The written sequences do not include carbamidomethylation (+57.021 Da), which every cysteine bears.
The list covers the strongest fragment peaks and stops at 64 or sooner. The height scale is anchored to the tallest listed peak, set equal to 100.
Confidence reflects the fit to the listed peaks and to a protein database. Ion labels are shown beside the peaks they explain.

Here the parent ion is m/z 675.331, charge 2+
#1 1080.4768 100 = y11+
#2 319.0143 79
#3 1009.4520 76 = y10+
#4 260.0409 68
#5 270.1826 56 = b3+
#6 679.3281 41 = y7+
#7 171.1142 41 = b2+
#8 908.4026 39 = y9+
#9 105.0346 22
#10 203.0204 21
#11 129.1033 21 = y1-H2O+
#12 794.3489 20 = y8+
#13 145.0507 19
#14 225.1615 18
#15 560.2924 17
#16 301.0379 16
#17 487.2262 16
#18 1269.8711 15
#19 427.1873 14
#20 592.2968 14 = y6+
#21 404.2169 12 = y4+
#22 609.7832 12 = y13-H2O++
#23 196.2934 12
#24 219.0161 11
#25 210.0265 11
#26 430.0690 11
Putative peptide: LGVATNDSTSGAEK
Probability: 0.99
Theoretical neutral mass: 1348.6470 Da; Stretches of unproven order: L1-G2, T9-S10, G11-K14

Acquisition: The digestion used trypsin. Instrument: Q Exactive.